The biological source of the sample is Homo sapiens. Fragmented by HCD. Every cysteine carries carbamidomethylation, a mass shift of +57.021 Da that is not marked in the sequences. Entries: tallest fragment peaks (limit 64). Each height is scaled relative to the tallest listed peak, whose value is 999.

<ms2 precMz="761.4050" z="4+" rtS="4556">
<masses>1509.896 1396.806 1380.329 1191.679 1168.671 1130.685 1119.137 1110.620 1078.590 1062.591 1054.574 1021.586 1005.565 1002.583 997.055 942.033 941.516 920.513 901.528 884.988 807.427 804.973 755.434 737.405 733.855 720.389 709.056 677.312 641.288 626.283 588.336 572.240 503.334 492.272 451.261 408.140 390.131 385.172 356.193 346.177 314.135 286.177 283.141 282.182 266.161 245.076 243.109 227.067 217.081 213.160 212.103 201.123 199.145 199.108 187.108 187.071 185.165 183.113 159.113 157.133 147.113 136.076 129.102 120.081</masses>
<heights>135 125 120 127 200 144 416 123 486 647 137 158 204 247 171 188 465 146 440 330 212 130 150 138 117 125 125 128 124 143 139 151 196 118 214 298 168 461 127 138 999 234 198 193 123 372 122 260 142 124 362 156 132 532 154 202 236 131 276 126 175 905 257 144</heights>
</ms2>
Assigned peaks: Imm-Y (136.076); y18²⁺ (1062.591); y16²⁺ (941.516); y8 (901.528); b2 (245.076); y15²⁺ (884.988); b3 (408.140); b2-H2O (227.067); y1-H2O (129.102); y9 (1002.583); int SVV (286.177); y8²⁺ (451.261); y17²⁺ (1005.565); y20²⁺ (1168.671); y4 (503.334); y1 (147.113); y17-NH3²⁺ (997.055); b3-H2O (390.131); y13²⁺ (755.434); a2 (217.081); y14²⁺ (804.973); int LNQ (356.193); y19-NH3²⁺ (1110.620)
Ranked matches:
- EDYLSVVLNQLCVLHEKTPVSDRVTK	0.90
Mods: only the fixed ones; Elemental formula: C133H220N36O43S; Theoretical neutral mass: 3041.5856 Da; Precursor mass error: +1.7 ppm; Bonds covered: 13 of 25; Protein match: Albumin (ALB, P02768); Protein's organism: Homo sapiens; Neutral mass: 3041.591 Da